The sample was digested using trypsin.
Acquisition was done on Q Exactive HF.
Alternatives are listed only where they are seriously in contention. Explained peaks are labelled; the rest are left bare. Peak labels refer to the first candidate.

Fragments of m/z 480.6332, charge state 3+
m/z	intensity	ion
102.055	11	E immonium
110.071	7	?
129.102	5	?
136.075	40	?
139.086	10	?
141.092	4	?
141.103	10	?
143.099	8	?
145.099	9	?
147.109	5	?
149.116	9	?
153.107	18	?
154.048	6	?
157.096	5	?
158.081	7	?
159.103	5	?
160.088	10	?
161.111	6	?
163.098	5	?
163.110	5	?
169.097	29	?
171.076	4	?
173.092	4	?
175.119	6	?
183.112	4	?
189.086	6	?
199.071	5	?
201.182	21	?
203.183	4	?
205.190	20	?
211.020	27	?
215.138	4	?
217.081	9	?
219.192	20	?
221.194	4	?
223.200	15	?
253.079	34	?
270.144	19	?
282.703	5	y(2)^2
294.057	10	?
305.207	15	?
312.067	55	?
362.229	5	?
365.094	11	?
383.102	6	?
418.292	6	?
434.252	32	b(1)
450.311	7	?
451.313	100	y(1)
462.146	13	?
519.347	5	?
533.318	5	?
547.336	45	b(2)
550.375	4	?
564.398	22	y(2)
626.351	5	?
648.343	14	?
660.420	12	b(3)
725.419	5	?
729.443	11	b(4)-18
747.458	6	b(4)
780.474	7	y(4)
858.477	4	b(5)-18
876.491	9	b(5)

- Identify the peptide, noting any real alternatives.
  (+304.21)-ELLSEIK(+304.21) - 0.90

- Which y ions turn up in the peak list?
  y1, y2 and y4.

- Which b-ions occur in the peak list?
  b1, b2, b3, b4 and b5.

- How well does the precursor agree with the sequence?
  Against the calculated m/z of 480.6358, the error is -5.5 ppm.